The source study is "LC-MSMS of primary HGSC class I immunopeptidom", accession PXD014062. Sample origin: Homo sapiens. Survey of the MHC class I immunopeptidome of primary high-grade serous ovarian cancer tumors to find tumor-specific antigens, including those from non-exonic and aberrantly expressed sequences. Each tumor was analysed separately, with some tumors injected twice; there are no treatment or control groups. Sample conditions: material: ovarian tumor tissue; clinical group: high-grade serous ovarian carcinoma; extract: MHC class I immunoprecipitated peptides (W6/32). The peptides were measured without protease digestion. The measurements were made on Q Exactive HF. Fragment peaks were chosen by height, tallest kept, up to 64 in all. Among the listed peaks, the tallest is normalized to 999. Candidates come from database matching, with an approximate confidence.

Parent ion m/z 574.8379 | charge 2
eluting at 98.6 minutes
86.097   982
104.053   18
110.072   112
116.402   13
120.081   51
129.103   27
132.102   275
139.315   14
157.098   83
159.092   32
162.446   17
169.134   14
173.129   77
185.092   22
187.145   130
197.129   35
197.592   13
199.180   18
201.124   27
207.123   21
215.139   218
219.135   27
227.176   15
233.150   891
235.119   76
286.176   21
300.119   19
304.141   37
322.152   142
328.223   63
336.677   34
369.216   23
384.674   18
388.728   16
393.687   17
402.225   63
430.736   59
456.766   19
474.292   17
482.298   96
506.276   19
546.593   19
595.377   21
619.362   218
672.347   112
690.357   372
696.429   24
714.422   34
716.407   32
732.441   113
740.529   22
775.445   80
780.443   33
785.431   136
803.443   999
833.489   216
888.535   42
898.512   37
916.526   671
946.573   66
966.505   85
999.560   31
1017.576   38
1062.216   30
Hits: {"SPHPVTALLTL": "near certain"}
Elemental formula: C53H89N13O15 | Calculated mass: 1147.6601 Da | Precursor mass error: +1.0 ppm | Matched intensity: 81% | Bonds covered: 6 of 10 | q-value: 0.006 | Organism: Homo sapiens | Precursor neutral mass: 1147.661 Da | Order taken from the database: S1-P2, P4-A7
Peak identities: [(86.097, "immonium L/I"), (110.072, "immonium H"), (132.102, "y1"), (157.098, "a2"), (169.134, "internal PV-CO"), (173.129, "internal VT-CO"), (185.092, "b2"), (197.129, "internal PV"), (199.180, "internal LL-CO"), (201.124, "internal VT"), (207.123, "internal PH-CO"), (215.139, "y2-H2O"), (227.176, "internal LL"), (233.150, "y2"), (235.119, "internal PH"), (286.176, "internal TAL"), (304.141, "b3-H2O"), (322.152, "b3"), (328.223, "y3-H2O"), (336.677, "b7-H2O++"), (369.216, "internal PVTA"), (402.225, "b8++"), (482.298, "internal PVTAL"), (672.347, "b7-H2O"), (690.357, "b7"), (775.445, "a8"), (785.431, "b8-H2O"), (803.443, "b8"), (888.535, "a9"), (898.512, "b9-H2O"), (916.526, "b9"), (946.573, "y9-H2O"), (999.560, "b10-H2O"), (1017.576, "b10")]